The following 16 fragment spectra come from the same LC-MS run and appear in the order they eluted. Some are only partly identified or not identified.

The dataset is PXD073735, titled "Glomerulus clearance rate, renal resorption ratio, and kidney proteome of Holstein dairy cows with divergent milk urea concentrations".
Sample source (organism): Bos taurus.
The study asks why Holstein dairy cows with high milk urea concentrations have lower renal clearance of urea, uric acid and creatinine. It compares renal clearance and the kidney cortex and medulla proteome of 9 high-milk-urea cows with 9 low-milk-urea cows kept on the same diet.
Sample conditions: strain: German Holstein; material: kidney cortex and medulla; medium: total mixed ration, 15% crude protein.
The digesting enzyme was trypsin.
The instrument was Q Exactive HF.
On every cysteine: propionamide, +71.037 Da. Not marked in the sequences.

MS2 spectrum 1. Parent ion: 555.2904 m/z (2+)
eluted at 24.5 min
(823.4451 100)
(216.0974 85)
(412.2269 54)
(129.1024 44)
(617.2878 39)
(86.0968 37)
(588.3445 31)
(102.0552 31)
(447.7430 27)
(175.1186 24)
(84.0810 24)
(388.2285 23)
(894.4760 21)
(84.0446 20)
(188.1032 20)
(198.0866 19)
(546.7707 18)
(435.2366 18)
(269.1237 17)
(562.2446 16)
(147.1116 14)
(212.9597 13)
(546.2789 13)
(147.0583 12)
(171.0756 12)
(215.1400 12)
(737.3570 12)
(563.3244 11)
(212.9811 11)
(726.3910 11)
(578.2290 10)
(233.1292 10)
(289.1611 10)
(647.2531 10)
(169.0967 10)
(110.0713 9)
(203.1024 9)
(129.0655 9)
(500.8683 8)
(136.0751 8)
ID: NTAPYKYPR
Confidence: confident
Other contenders: none
Modified residues: none | Precursor error: -0.3 ppm | Matched intensity: 54% | Protein's organism: Bos taurus | Residues whose order the peaks leave open: N1-T2, Y7-P8
Peak assignments: 175.1186 -> y1, 435.2366 -> y3, 563.3244 -> y4, 726.3910 -> y5, 823.4451 -> y6, 412.2269 -> y6²⁺, 894.4760 -> y7, 447.7430 -> y7²⁺, 216.0974 -> b2, 198.0866 -> b2-H2O, 269.1237 -> b3-H2O, 188.1032 -> a2, 546.2789 -> p-H2O²⁺, 546.7707 -> p-NH3²⁺, 169.0967 -> int. AP, 84.0810 -> Imm-K-NH3, 136.0751 -> Imm-Y

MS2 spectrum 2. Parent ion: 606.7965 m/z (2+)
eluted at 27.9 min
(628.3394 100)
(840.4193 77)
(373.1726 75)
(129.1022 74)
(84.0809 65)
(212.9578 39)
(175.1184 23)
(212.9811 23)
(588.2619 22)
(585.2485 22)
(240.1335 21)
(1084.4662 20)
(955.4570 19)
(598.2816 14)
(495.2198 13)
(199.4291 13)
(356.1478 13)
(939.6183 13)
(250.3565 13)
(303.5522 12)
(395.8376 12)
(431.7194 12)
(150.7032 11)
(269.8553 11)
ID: KEDPDPLQDR
Confidence: probable
Other contenders: none
Modified residues: none | Precursor error: +0.2 ppm | Matched intensity: 57% | Protein's organism: Bos taurus | Residues whose order the peaks leave open: K1-D3, P4-D5, P6-D9
Peak assignments: 175.1184 -> y1, 628.3394 -> y5, 840.4193 -> y7, 373.1726 -> b3, 585.2485 -> b5, 240.1335 -> b2-H2O, 356.1478 -> b3-NH3, 598.2816 -> p-NH3²⁺, 84.0809 -> Imm-K-NH3

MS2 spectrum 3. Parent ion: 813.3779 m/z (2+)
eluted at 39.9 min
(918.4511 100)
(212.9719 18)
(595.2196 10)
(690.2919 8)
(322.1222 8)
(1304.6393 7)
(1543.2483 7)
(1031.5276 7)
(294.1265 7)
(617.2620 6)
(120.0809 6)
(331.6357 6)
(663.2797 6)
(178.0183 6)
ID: FCGTDIPPSGSTTGSK
Confidence: possible
Other contenders: none
Peak assignments: 918.4511 -> y10, 1031.5276 -> y11, 1304.6393 -> y14, 322.1222 -> b2, 595.2196 -> b5, 690.2919 -> b6-H2O, 294.1265 -> a2, 120.0809 -> Imm-F

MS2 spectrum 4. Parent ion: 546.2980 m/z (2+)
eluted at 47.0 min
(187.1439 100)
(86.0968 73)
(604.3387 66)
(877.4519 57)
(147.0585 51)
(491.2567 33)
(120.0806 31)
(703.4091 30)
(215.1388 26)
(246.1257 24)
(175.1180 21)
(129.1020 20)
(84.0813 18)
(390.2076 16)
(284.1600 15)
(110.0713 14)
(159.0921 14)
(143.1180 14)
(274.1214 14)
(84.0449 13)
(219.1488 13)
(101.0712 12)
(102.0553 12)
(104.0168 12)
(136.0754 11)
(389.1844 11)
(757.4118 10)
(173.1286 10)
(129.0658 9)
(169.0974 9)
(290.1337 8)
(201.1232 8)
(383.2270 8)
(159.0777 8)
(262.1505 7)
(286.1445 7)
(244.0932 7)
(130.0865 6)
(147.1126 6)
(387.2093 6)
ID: TLCVLTGASR
Confidence: confident
Other contenders: none
Modified residues: only the fixed ones | Precursor error: +0.9 ppm | Matched intensity: 61% | Protein's organism: Bos taurus | Residues whose order the peaks leave open: T1-L2, G7-A8
Peak assignments: 175.1180 -> y1, 262.1505 -> y2, 390.2076 -> y4, 491.2567 -> y5, 604.3387 -> y6, 703.4091 -> y7, 877.4519 -> y8, 215.1388 -> b2, 389.1844 -> b3, 187.1439 -> a2, 101.0712 -> int. GA-CO, 129.0658 -> int. GA, 159.0777 -> int. TG, 246.1257 -> int. CV-CO, 274.1214 -> int. CV, 86.0968 -> Imm-L/I

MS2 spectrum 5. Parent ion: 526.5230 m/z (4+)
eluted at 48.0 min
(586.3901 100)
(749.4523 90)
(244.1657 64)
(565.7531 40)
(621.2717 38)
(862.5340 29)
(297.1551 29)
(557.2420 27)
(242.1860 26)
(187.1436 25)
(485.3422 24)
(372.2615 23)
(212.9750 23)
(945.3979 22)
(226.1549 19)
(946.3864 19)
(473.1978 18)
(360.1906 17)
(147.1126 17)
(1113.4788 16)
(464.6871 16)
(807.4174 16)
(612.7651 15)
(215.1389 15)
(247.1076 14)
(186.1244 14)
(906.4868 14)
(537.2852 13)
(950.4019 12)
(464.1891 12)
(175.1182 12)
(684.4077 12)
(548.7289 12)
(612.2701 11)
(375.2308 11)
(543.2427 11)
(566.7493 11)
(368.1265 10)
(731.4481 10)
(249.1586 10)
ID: YGM(ox)NPHQTPAQLYTLKPK
Confidence: confident
Other contenders: none
Modified residues: oxidation on M3 | Precursor error: +0.5 ppm | Matched intensity: 74% | Protein's organism: Bos taurus | Residues whose order the peaks leave open: Y1-M3, N4-T8, P9-A10
Peak assignments: 147.1126 -> y1, 244.1657 -> y2, 372.2615 -> y3, 485.3422 -> y4, 586.3901 -> y5, 749.4523 -> y6, 375.2308 -> y6²⁺, 862.5340 -> y7, 368.1265 -> b3, 945.3979 -> b8, 473.1978 -> b8²⁺, 1113.4788 -> b10, 557.2420 -> b10²⁺, 621.2717 -> b11²⁺, 226.1549 -> y2-H2O, 731.4481 -> y6-H2O, 464.1891 -> b8-H2O²⁺, 464.6871 -> b8-NH3²⁺, 548.7289 -> b10-NH3²⁺, 612.2701 -> b11-H2O²⁺, 612.7651 -> b11-NH3²⁺, 187.1436 -> int. TL-CO, 215.1389 -> int. TL, 242.1860 -> int. LK, 297.1551 -> int. PAQ

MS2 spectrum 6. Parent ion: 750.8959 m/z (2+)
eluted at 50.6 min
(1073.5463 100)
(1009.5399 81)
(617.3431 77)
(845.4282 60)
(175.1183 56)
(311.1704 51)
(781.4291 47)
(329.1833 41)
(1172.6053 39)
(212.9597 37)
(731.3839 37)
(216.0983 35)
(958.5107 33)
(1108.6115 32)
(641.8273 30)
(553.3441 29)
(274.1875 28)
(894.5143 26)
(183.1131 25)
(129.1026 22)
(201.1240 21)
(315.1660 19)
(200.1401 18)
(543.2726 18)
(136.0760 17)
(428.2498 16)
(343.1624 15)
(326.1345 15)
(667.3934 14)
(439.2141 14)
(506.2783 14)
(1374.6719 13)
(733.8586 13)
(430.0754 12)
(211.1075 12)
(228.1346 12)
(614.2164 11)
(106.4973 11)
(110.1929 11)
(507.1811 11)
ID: LSQVDLNNPM(ox)VVR
Confidence: confident
Other contenders: none
Modified residues: oxidation on M10 | Precursor error: +0.4 ppm | Matched intensity: 81% | Protein's organism: Bos taurus | Residues whose order the peaks leave open: L1-S2, P9-V11
Peak assignments: 175.1183 -> y1, 274.1875 -> y2, 617.3431 -> y5, 731.3839 -> y6, 845.4282 -> y7, 958.5107 -> y8, 1073.5463 -> y9, 1172.6053 -> y10, 201.1240 -> b2, 329.1833 -> b3, 428.2498 -> b4, 543.2726 -> b5, 553.3441 -> y5-CH4SO, 781.4291 -> y7-CH4SO, 894.5143 -> y8-CH4SO, 1009.5399 -> y9-CH4SO, 1108.6115 -> y10-CH4SO, 641.8273 -> y11-H2O²⁺, 183.1131 -> b2-H2O, 311.1704 -> b3-H2O, 200.1401 -> int. QV-CO, 216.0983 -> int. SQ, 228.1346 -> int. QV, 315.1660 -> int. SQV, 343.1624 -> int. QVD

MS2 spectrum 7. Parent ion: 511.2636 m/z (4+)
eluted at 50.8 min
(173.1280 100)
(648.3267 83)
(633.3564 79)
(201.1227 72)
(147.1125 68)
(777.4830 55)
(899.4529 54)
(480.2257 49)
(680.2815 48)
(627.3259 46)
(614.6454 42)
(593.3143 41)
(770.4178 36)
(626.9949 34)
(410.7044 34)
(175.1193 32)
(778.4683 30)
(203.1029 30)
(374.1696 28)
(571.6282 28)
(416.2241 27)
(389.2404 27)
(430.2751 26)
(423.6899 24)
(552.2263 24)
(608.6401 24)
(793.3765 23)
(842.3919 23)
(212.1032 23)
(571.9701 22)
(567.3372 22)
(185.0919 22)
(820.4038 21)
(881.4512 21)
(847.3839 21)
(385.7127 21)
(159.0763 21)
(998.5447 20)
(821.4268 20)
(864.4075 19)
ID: VTEARPGSM(ox)VVEHPEFLK
Confidence: confident
Other contenders: none
Modified residues: oxidation on M9 | Precursor error: -2.4 ppm | Matched intensity: 45% | Protein's organism: Bos taurus | Residues whose order the peaks leave open: R5-V11, P14-L17
Peak assignments: 147.1125 -> y1, 633.3564 -> y5, 770.4178 -> y6, 385.7127 -> y6²⁺, 899.4529 -> y7, 821.4268 -> y14²⁺, 571.6282 -> y15³⁺, 614.6454 -> y16³⁺, 648.3267 -> y17³⁺, 201.1227 -> b2, 881.4512 -> y7-H2O, 173.1280 -> a2, 374.1696 -> int. PEF

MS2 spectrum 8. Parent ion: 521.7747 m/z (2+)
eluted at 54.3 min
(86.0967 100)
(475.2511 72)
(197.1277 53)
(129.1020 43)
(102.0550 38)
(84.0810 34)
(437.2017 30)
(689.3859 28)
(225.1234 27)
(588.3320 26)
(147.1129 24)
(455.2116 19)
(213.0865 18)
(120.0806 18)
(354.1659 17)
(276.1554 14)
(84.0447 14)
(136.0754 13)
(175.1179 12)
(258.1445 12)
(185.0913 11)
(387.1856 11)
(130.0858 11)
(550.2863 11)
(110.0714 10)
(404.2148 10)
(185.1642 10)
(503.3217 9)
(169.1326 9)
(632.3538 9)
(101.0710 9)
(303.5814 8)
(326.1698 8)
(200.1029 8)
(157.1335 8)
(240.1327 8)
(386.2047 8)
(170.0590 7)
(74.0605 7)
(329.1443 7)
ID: (pyro)-QLETLAQEK
Confidence: confident
Other contenders: none
Modified residues: cyclisation to pyroglutamate on the N-terminus | Precursor error: +0.6 ppm | Matched intensity: 81% | Residues whose order the peaks leave open: Q1-L2
Peak assignments: 147.1129 -> y1, 276.1554 -> y2, 404.2148 -> y3, 475.2511 -> y4, 588.3320 -> y5, 689.3859 -> y6, 225.1234 -> b2, 354.1659 -> b3, 455.2116 -> b4, 129.1020 -> y1-H2O, 130.0858 -> y1-NH3, 258.1445 -> y2-H2O, 386.2047 -> y3-H2O, 387.1856 -> y3-NH3, 437.2017 -> b4-H2O, 550.2863 -> b5-H2O, 84.0447 -> a1, 197.1277 -> a2, 326.1698 -> a3, 200.1029 -> int. AQ, 329.1443 -> int. AQE, 74.0605 -> Imm-T, 84.0810 -> Imm-K-NH3, 86.0967 -> Imm-L/I, 101.0710 -> Imm-Q, 102.0550 -> Imm-E

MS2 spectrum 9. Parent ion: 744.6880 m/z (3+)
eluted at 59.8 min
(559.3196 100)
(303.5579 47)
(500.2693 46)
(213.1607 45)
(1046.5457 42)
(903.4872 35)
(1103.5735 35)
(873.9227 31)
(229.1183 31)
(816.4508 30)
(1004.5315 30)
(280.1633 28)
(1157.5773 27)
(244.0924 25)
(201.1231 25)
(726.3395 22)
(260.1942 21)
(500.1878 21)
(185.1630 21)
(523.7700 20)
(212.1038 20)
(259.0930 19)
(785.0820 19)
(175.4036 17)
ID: QDDWLDQQAQTSASVPTSVR
Confidence: probable
Other contenders: none
Modified residues: none | Precursor error: -1.5 ppm | Matched intensity: 33% | Protein's organism: Bos taurus | Residues whose order the peaks leave open: Q1-D2, D3-Q10, A13-V15, P16-R20
Peak assignments: 559.3196 -> y5, 280.1633 -> y5²⁺, 816.4508 -> y8, 903.4872 -> y9, 1004.5315 -> y10, 244.0924 -> b2

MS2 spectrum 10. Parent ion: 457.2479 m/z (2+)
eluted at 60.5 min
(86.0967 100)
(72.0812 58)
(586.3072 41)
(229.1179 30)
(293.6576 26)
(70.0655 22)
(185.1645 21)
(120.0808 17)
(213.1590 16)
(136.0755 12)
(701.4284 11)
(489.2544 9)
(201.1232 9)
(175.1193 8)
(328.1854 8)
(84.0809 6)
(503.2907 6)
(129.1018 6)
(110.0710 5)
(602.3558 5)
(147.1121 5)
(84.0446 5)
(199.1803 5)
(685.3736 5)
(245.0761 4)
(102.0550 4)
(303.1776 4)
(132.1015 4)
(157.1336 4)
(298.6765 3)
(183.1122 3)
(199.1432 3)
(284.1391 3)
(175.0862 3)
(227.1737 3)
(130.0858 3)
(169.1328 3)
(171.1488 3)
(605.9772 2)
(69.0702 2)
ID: IDVPWAGR
Confidence: confident
Other contenders: none
Modified residues: none | Precursor error: -0.6 ppm | Matched intensity: 66% | Protein's organism: Bos taurus | Residues whose order the peaks leave open: I1-D2, A6-G7
Peak assignments: 175.1193 -> y1, 303.1776 -> y3, 489.2544 -> y4, 586.3072 -> y5, 293.6576 -> y5²⁺, 685.3736 -> y6, 229.1179 -> b2, 328.1854 -> b3, 201.1232 -> a2, 284.1391 -> int. PW, 70.0655 -> Imm-P, 72.0812 -> Imm-V, 86.0967 -> Imm-L/I

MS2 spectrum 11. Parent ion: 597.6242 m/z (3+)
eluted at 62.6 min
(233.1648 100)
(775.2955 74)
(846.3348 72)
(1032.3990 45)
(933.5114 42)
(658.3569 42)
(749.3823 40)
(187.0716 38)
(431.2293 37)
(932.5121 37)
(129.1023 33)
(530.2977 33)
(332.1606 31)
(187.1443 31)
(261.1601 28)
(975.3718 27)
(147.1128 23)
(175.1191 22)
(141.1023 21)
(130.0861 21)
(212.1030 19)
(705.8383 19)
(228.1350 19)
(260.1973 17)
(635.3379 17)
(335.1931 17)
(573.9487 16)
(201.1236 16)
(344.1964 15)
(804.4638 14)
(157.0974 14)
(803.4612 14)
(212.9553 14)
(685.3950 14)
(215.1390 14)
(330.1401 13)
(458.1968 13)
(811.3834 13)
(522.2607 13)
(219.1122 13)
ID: SNQQLENDLNLM(ox)DIK
Confidence: probable
Other contenders: none
Modified residues: oxidation on M12 | Precursor error: -0.5 ppm | Matched intensity: 17% | Protein's organism: Bos taurus | Residues whose order the peaks leave open: S1-Q3, L5-L9, M12-D13
Peak assignments: 147.1128 -> y1, 260.1973 -> y2, 522.2607 -> y4, 635.3379 -> y5, 749.3823 -> y6, 330.1401 -> b3, 458.1968 -> b4, 129.1023 -> y1-H2O, 130.0861 -> y1-NH3

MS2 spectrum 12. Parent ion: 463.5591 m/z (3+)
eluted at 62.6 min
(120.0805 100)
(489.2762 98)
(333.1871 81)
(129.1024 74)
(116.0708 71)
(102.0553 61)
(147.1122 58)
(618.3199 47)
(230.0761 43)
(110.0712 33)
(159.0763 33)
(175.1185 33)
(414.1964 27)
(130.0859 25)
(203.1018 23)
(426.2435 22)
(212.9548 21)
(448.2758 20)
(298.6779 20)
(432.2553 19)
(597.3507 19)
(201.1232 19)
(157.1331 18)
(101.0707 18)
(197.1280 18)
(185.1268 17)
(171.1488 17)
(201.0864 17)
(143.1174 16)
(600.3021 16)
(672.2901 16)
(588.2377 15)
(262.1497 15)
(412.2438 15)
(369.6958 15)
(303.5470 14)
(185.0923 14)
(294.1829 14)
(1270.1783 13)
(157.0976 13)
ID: DNLAEEVEGVASR
Confidence: confident
Other contenders: none
Modified residues: none | Precursor error: -1.8 ppm | Matched intensity: 36% | Protein's organism: Bos taurus | Residues whose order the peaks leave open: D1-N2, L3-A4, E5-V7
Peak assignments: 175.1185 -> y1, 262.1497 -> y2, 333.1871 -> y3, 432.2553 -> y4, 489.2762 -> y5, 618.3199 -> y6, 230.0761 -> b2, 414.1964 -> b4, 600.3021 -> y6-H2O, 102.0553 -> Imm-E

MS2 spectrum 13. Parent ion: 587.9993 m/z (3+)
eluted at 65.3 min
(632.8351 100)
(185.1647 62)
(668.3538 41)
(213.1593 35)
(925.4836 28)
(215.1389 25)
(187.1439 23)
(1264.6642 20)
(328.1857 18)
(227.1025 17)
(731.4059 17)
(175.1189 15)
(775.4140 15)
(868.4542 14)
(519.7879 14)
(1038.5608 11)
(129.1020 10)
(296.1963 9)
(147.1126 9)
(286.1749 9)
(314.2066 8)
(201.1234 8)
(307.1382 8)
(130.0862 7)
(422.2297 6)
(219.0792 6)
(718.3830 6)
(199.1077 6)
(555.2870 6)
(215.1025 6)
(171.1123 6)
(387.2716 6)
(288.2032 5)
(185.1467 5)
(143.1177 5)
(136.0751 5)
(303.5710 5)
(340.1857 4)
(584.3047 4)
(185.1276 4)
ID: IVTLAPELGHSQEVIR
Confidence: confident
Other contenders: none
Modified residues: none | Precursor error: -1.4 ppm | Matched intensity: 84% | Protein's organism: Bos taurus | Residues whose order the peaks leave open: I1-V2, S11-E13
Peak assignments: 175.1189 -> y1, 288.2032 -> y2, 387.2716 -> y3, 731.4059 -> y6, 868.4542 -> y7, 925.4836 -> y8, 1038.5608 -> y9, 519.7879 -> y9²⁺, 584.3047 -> y10²⁺, 1264.6642 -> y11, 632.8351 -> y11²⁺, 668.3538 -> y12²⁺, 775.4140 -> y14²⁺, 213.1593 -> b2, 314.2066 -> b3, 296.1963 -> b3-H2O, 185.1647 -> a2, 143.1177 -> int. LG-CO, 171.1123 -> int. LG, 185.1276 -> int. LA, 187.1439 -> int. TL-CO, 199.1077 -> int. PE-CO, 201.1234 -> int. VT, 215.1389 -> int. TL, 227.1025 -> int. PE, 286.1749 -> int. TLA, 340.1857 -> int. PEL

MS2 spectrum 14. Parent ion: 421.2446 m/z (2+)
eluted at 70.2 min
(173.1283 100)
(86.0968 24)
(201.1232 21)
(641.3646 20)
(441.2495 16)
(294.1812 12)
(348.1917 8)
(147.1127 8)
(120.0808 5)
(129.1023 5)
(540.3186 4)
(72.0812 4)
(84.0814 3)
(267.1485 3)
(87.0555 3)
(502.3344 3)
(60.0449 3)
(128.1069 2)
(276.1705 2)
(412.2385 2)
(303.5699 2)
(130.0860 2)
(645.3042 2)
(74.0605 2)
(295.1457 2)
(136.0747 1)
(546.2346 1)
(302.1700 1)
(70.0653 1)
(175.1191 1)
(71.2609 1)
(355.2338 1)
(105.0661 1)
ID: SITVFFK
Confidence: confident
Other contenders: none
Modified residues: none | Precursor error: +0.1 ppm | Matched intensity: 93% | Protein's organism: Bos taurus | Residues whose order the peaks leave open: S1-I2
Peak assignments: 147.1127 -> y1, 294.1812 -> y2, 441.2495 -> y3, 540.3186 -> y4, 641.3646 -> y5, 201.1232 -> b2, 302.1700 -> b3, 129.1023 -> y1-H2O, 130.0860 -> y1-NH3, 276.1705 -> y2-H2O, 60.0449 -> a1, 173.1283 -> a2, 412.2385 -> p-H2O²⁺, 267.1485 -> int. FF-CO, 295.1457 -> int. FF, 348.1917 -> int. TVF, 72.0812 -> Imm-V, 74.0605 -> Imm-T, 84.0814 -> Imm-K-NH3, 86.0968 -> Imm-L/I, 120.0808 -> Imm-F

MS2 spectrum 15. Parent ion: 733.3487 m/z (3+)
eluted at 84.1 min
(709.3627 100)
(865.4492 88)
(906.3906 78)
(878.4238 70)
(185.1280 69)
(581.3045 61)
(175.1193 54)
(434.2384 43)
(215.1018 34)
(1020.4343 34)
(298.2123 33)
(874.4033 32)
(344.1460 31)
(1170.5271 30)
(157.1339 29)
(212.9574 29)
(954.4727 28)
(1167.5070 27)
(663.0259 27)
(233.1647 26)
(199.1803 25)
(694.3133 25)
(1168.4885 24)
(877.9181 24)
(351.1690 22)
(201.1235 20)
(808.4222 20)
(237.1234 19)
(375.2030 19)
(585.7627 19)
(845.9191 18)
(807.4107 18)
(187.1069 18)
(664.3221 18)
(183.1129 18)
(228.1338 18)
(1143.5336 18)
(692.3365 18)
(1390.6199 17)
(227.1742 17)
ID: LLTHWEQM(ox)DYGVQFTASR
Confidence: confident
Other contenders: none
Modified residues: oxidation on M8 | Precursor error: -0.9 ppm | Matched intensity: 44% | Protein's organism: Bos taurus | Residues whose order the peaks leave open: T3-M8, T15-S17
Peak assignments: 175.1193 -> y1, 434.2384 -> y4, 581.3045 -> y5, 709.3627 -> y6, 808.4222 -> y7, 865.4492 -> y8, 1143.5336 -> y10, 227.1742 -> b2, 1170.5271 -> b9, 585.7627 -> b9²⁺, 1390.6199 -> b11, 692.3365 -> y6-NH3, 874.4033 -> b14-NH3²⁺, 199.1803 -> a2, 228.1338 -> int. VQ, 375.2030 -> int. VQF

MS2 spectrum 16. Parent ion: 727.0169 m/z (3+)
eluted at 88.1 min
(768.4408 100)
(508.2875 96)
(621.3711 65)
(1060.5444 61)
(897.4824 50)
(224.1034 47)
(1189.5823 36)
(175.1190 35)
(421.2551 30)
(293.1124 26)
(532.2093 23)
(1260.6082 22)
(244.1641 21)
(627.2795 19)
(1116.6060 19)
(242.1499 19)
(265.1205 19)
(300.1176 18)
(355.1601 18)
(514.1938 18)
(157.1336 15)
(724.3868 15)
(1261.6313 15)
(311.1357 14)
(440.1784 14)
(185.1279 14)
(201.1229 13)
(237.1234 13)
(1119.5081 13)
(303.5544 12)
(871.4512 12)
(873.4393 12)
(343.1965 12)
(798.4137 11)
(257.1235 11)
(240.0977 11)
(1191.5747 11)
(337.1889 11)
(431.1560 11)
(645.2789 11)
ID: ESTMTLQQAEYEFLSFVR
Confidence: confident
Other contenders: none
Modified residues: none | Precursor error: -0.7 ppm | Matched intensity: 66% | Protein's organism: Bos taurus | Residues whose order the peaks leave open: E1-A9, F16-V17
Peak assignments: 175.1190 -> y1, 421.2551 -> y3, 508.2875 -> y4, 621.3711 -> y5, 768.4408 -> y6, 897.4824 -> y7, 1060.5444 -> y8, 1189.5823 -> y9, 1119.5081 -> b10, 300.1176 -> b3-H2O, 431.1560 -> b4-H2O, 532.2093 -> b5-H2O, 201.1229 -> int. LS, 242.1499 -> int. LQ, 257.1235 -> int. QQ, 265.1205 -> int. EY-CO, 293.1124 -> int. EY, 343.1965 -> int. TLQ, 440.1784 -> int. YEF